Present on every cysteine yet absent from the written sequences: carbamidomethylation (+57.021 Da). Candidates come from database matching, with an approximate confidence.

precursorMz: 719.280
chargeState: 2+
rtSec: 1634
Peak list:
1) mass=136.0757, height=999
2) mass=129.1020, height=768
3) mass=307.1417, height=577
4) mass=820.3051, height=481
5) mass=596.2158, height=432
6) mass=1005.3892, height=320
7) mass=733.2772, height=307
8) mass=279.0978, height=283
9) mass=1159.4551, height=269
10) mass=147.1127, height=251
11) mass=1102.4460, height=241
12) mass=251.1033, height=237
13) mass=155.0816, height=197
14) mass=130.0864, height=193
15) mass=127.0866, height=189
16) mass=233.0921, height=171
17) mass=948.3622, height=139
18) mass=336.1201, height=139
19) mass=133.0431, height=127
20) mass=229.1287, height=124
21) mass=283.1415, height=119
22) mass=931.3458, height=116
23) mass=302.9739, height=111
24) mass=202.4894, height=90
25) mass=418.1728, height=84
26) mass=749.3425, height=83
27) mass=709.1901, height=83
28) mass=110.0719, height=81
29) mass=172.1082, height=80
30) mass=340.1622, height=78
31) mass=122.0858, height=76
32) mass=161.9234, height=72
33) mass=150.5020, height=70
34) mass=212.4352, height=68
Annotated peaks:
  147.11 y1
  307.14 y2
  596.22 y4
  733.28 y5
  820.31 y6
  948.36 y7
  1005.39 y8
  1102.45 y9
  1159.46 y10
  279.10 b2
  336.12 b3
  129.10 y1-H2O
  130.09 y1-NH3
  418.17 y3-H2O
  931.35 y7-NH3
  251.10 a2
  127.09 GP-CO internal
  155.08 GP internal
  283.14 PGQ internal
  340.16 GPGQ internal
  110.07 H immonium
  133.04 C(cam) immonium
  136.08 Y immonium
Best hit: YDGPGQSHCECK
Probability correct: 0.99
Could also be: n/a
Chemical formula: C57H84N18O22S2
Calculated monoisotopic mass: 1436.5449 Da
Bonds covered: 9 of 11
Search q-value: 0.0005
Protein: Stabilin-2 (STAB2, Q8WWQ8)
Position in protein: 297-308
Species: Homo sapiens
Order not fixed by the main ion series: Y1-D2, C9-E10

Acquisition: The biological material was derived from Homo sapiens. The sample: material: cultured cells incubated with human plasma; treatment: human plasma and biotin (TurboID proximity labeling); extract: streptavidin pull-down of biotinylated proteins. Protein cleavage by trypsin. Instrument: Q Exactive (fragmentation by HCD).